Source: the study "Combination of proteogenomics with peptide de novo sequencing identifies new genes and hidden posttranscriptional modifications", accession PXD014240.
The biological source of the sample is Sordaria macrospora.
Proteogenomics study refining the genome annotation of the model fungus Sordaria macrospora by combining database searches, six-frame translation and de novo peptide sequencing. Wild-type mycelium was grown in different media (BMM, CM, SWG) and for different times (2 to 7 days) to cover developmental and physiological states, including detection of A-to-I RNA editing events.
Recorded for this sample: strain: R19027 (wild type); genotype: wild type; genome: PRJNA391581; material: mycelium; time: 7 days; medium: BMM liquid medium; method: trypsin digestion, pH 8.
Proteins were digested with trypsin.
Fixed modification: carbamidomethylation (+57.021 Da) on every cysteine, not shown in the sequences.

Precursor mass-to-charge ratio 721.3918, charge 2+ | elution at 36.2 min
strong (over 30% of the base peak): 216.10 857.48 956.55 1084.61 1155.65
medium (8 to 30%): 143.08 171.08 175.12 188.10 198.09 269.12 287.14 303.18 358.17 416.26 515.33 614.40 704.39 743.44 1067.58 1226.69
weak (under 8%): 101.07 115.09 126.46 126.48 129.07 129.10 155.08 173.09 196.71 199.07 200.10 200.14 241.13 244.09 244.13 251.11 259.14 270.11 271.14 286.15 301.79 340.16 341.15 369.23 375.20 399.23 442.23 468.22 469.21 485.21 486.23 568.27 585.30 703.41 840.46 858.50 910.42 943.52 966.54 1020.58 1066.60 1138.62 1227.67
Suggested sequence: NTAAQVNEVVLQR
Estimated confidence: 0.99
Modifications: none; Monoisotopic mass: 1440.7685 Da; Matched intensity: 92%; Bonds covered: 11 of 12; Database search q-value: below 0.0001; Protein: CTLH domain-containing protein (SMACR_07179, A0A8S8ZS02); Protein positions: 184-196; Species: Sordaria macrospora; Neutral mass: 1440.769 Da; Order not fixed by the main ion series: N1-T2
Labelled peaks: 175.12 -> y1+ +R; 303.18 -> y2+ +Q; 416.26 -> y3+ +L; 515.33 -> y4+ +V; 614.40 -> y5+ +V; 743.44 -> y6+ +E; 857.48 -> y7+ +N; 956.55 -> y8+ +V; 1084.61 -> y9+ +Q; 1155.65 -> y10+ +A; 1226.69 -> y11+ +A; 216.10 -> b2+ +NT; 287.14 -> b3+ +A; 358.17 -> b4+ +A; 486.23 -> b5+ +Q; 585.30 -> b6+ +V; 286.15 -> y2-NH3+; 399.23 -> y3-NH3+; 840.46 -> y7-NH3+; 1066.60 -> y9-H2O+; 1067.58 -> y9-NH3+; 1138.62 -> y10-NH3+; 198.09 -> b2-H2O+; 199.07 -> b2-NH3+; 269.12 -> b3-H2O+; 270.11 -> b3-NH3+; 340.16 -> b4-H2O+; 341.15 -> b4-NH3+; 468.22 -> b5-H2O+; 469.21 -> b5-NH3+; 568.27 -> b6-NH3+; 910.42 -> b9-NH3+; 188.10 -> a2+; 259.14 -> a3+; 115.09 -> int(AA-CO); 143.08 -> int(AA); 155.08 -> int(TA-H2O); 173.09 -> int(TA); 200.10 -> int(AQ); 244.09 -> int(NE); 244.13 -> int(TAA); 271.14 -> int(AAQ); 442.23 -> int(VNEV); 101.07 -> immonium Q